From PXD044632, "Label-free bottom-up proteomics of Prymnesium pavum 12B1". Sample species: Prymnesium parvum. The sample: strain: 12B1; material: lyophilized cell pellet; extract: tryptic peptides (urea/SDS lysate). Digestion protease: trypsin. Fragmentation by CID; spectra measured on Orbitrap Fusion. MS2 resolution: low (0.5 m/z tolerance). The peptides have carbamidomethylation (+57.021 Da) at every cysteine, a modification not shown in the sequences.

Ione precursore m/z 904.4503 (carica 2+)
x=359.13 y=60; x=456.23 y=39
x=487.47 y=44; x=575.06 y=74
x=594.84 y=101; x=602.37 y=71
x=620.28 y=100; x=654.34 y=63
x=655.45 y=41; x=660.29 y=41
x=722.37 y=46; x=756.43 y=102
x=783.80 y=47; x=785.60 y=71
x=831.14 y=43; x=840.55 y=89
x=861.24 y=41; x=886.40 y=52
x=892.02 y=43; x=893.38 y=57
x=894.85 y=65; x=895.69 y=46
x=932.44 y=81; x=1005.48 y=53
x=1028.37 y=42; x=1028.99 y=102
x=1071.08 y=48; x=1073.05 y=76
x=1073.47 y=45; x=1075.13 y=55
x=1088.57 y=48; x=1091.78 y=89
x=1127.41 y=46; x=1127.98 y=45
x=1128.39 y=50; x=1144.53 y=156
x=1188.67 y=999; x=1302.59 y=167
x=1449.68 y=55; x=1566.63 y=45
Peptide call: TWAFNPPTGNLYIGEK (prob. 90%)
Mods: none | Elemental formula: C85H122N20O24 | Precursor mass error: -4.4 ppm | Explained intensity: 48% | Backbone bonds with an ion: 5 of 15 | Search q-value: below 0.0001 | Protein match: B30.2/SPRY domain-containing protein (AB1Y20_019703, A0AB34JRU4) | Taxon: Prymnesium parvum | Residues the ladder does not order: T1-A3, P6-T8, G9-N10, L11-K16
Annotation:
* 359.13 = b3
* 594.84 = y11++
* 602.37 = b5-H2O
* 620.28 = b5
* 722.37 = y6
* 893.38 = y8
* 1073.47 = y10-H2O
* 1188.67 = y11
* 1302.59 = y12
* 1449.68 = y13